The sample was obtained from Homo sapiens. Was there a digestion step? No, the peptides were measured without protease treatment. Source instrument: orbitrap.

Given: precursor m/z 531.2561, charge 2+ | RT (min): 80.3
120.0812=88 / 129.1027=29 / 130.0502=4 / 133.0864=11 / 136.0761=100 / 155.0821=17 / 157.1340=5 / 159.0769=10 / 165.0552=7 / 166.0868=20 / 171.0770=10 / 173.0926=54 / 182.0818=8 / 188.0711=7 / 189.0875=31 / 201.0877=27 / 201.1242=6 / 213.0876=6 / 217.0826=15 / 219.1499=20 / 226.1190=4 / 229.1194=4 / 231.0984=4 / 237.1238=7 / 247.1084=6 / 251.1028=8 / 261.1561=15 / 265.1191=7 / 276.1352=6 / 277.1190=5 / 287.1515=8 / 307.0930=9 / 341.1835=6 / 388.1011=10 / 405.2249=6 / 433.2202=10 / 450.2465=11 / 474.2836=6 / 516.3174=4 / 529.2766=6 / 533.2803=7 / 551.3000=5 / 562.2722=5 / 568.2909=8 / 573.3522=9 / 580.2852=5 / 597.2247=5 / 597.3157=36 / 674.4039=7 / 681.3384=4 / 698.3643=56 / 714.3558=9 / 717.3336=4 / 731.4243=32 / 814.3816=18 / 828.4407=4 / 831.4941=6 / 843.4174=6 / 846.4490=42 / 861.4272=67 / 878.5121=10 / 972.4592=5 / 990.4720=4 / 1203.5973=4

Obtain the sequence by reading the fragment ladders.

The uncharged mass of the precursor at m/z 531.2561 (2+) is 1060.498 Da.

y ions read from the C-terminal end; the starting point is water plus a proton (19.018):
y1 166.0868: +147.0690 = F
y3 450.2465: +284.1597 = a gap, perhaps Q + R
y4 597.3157: +147.0692 = F
y5 698.3643: +101.0486 = T
y6 861.4272: +163.0629 = Y
y7 990.4720: +129.0448 = E
Gap from the last y ion to MH+: 71.03 = A

Sequence with mass gaps: AEYTF<gap 284.1597>F.

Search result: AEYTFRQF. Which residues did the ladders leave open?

284.1597 Da is RQ, whose residues add up to 284.160.
Peptide mass: 1060.498 Da (calculated).

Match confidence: 99%
Fragment assignments: 120.0812 (immonium F); 136.0761 (immonium Y); 166.0868 (y1); 173.0926 (a2); 201.0877 (b2); 237.1238 (internal-YT-CO); 247.1084 (internal-YT-H2O); 265.1191 (internal-YT); 276.1352 (y2-H2O); 277.1190 (y2-NH3); 405.2249 (internal-TFR); 433.2202 (y3-NH3); 450.2465 (y3); 568.2909 (internal-YTFR); 580.2852 (y4-NH3); 597.3157 (y4); 681.3384 (y5-NH3); 698.3643 (y5); 843.4174 (y6-H2O); 861.4272 (y6); 972.4592 (y7-H2O); 990.4720 (y7)
Looks chimeric with: SEDGTVRLW, 2+, precursor 531.76. Ions: 217.0826 (b2); 474.2836 (y3); 573.3522 (y4); 674.4039 (y5); 731.4243 (y6); 846.4490 (y7)